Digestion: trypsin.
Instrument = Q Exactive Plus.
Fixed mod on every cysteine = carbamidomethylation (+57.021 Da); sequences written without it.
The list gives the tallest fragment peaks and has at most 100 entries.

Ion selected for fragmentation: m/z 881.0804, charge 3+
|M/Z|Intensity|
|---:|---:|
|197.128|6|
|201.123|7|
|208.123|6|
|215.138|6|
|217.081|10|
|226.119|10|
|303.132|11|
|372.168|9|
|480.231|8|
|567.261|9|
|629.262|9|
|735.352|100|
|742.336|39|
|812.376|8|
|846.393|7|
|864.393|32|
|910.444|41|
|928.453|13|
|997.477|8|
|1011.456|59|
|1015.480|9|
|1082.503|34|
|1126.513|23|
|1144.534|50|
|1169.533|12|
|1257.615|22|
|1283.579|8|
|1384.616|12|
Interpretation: AYHEQLSVSEITNSAFEPASMMAK - almost certain, 99%
Modifications: none
Monoisotopic mass: 2640.2200 Da
Intensity explained: 89%
Protein: Tubulin alpha chain (PBANKA_0522700, A0A509AF83)
Location: 281-304
Observed mass: 2640.219 Da
Residues whose order the peaks leave open: A1-H3, E4-Q5, L6-V8, P18-A19, M21-K24
Fragment annotation:
- y4, 480.231
- y5, 567.261
- y7, 735.352
- y8, 864.393
- y9, 1011.456
- y10, 1082.503
- y11, 1169.533
- y12, 1283.579
- y13, 1384.616
- b3, 372.168
- b5, 629.262
- b8, 928.453
- b9, 1015.480
- b10, 1144.534
- b11, 1257.615
- y2-NH3, 201.123
- y8-H2O, 846.393
- b8-H2O, 910.444
- b9-H2O, 997.477
- b10-H2O, 1126.513
- internal IT-H2O, 197.128
- internal IT, 215.138
- internal SE, 217.081
- internal TNS, 303.132